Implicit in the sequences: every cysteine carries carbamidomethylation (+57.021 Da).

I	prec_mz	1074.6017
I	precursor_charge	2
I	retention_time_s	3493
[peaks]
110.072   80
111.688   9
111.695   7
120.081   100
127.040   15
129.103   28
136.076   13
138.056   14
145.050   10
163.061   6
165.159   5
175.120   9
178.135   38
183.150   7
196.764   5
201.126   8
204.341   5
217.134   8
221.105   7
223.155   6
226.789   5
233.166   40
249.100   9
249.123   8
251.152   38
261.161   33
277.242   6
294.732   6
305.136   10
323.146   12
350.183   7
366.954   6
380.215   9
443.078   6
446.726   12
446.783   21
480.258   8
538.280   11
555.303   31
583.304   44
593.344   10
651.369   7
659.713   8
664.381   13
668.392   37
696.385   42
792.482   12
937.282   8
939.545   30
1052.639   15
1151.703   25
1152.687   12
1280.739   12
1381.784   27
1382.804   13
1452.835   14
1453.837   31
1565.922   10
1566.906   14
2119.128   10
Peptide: LFGQHLATEVIFKALTGFR
Match confidence: near certain
Mods: none
Molecular formula: C102H158N26O25
Calculated mass: 2147.1891 Da
Precursor error: -0.1 ppm
Organism: Homo sapiens
Fragment assignments: 110.07 [H immonium]; 120.08 [F immonium]; 175.12 [y1]; 223.16 [HL-CO internal]; 233.17 [a2]; 251.15 [HL internal]; 261.16 [b2]; 323.15 [GQH internal]; 480.26 [y4]; 555.30 [a5]; 583.30 [b5]; 593.34 [y5]; 664.38 [y6]; 668.39 [a6]; 696.39 [b6]; 792.48 [y7]; 939.55 [y8]; 1052.64 [y9]; 1151.70 [y10]; 1280.74 [y11]; 1381.78 [y12]; 1452.84 [y13]; 1565.92 [y14]

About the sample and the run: The biological material was derived from Homo sapiens. Digested with trypsin. Note that fragmentation was by HCD.